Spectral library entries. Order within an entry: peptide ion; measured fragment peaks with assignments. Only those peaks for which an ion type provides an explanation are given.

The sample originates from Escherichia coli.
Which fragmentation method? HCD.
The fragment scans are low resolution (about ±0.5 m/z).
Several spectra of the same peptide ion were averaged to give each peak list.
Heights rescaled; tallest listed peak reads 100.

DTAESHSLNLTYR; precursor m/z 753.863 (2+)
439.28 13 y3
504.17 5 b5
545.92 38 y9 2+
601.54 15 y10-H2O 2+
636.99 12 y11-H2O 2+
646.01 27 y11 2+
779.49 48 y6
866.52 100 y7
985.58 4 y8-H2O
1003.59 51 y8
1004.58 23 y8 13C
1068.54 5 b10
1090.59 69 y9
1091.58 29 y9 13C
1151.56 7 b11-H2O
How sure: 0.99

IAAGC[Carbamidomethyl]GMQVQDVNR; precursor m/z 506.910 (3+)
228.19 4 a3
272.17 8 y2-NH3
289.20 17 y2
331.33 6 b7 2+
371.27 4 y3-NH3
388.27 34 y3
389.19 8 y3 13C
485.26 5 y4-H2O
502.30 13 a6
503.32 63 y4
504.27 14 y4 13C
512.23 5 b6-H2O
530.26 30 b6
531.32 10 b6 13C
613.41 9 y5-H2O
614.38 26 y5-NH3
615.31 7 y5-NH3 13C
631.43 100 y5
661.31 13 b7
662.32 5 b7 13C
713.38 4 y6-NH3
730.40 57 y6
731.41 22 y6 13C
789.39 17 b8
790.39 6 b8 13C
841.43 19 y7-NH3
842.43 7 y7-NH3 13C
858.52 21 y7
859.48 9 y7 13C
1029.51 4 y9-NH3
1046.56 9 y9
1047.51 5 y9 13C
How sure: 0.99

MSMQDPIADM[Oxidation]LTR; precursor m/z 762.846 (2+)
201.10 8 b2-H2O
219.18 16 b2
276.19 4 y2
332.19 17 b3-H2O
350.17 8 b3
389.27 6 y3
467.02 15 y8 2+
478.30 8 b4
536.35 9 y4
579.37 6 y10-H2O 2+
593.28 11 b5
651.31 9 y5
722.45 24 y6
723.34 5 y6 13C
835.54 7 y7
915.47 8 y8-NH3
932.55 100 y8
933.53 30 y8 13C
1047.55 38 y9
1048.55 13 y9 13C
1158.56 7 y10-NH3
1175.64 16 y10
1393.72 5 y12
How sure: 0.99

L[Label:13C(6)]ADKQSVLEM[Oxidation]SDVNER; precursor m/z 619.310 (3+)
417.30 14 b4-NH3
418.27 24 y3
517.28 62 y4
518.29 17 y4 13C
560.53 23 b10-H2O 2+
631.36 16 b6-H2O
632.30 55 y5
719.41 100 y6
720.38 45 y6 13C
730.45 20 b7-H2O
748.46 65 b7
749.46 21 b7 13C
861.47 26 b8
866.43 40 y7
867.50 22 y7 13C
995.40 28 y8
996.41 13 y8 13C
1108.53 13 y9
How sure: 0.99